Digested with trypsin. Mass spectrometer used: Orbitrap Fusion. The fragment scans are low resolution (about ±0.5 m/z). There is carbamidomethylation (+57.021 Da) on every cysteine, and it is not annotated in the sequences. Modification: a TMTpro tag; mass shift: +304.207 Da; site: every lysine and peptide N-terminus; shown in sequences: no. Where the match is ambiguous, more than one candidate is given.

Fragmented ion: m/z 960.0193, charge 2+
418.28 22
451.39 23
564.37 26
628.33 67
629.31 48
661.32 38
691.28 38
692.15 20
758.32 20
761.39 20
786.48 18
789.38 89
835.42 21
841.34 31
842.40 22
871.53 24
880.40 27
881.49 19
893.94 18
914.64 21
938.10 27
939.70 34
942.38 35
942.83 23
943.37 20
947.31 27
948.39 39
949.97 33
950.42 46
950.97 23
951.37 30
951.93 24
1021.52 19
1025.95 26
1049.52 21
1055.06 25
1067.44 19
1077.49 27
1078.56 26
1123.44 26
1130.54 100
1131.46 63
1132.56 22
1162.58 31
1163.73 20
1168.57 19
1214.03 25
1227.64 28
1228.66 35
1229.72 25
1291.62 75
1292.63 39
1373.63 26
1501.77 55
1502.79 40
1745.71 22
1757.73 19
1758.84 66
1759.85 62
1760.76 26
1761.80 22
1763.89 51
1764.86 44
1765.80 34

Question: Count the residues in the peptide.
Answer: Residue count: 13.

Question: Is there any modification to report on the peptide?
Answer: No modifications to list.

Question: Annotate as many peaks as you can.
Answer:
628.33 → y5+
1130.54 → y9+
1501.77 → y12+ +ENQ
418.28 → b1+ +L
661.32 → b3+ +EN
789.38 → b4+ +Q
1049.52 → b6+ +PY
1162.58 → b7+ +I
1291.62 → b8+ +E
761.39 → a4+
1021.52 → a6+
951.93 → parent-NH3++
1131.46 → y9+ isotope
1163.73 → b7+ isotope
1292.63 → b8+ isotope
1502.79 → y12+ isotope

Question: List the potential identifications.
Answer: LENQPYIEGPWLR 98%

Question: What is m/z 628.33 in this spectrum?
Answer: m/z 628.33, ion y5+, the last 5 residues (GPWLR), charge 1+.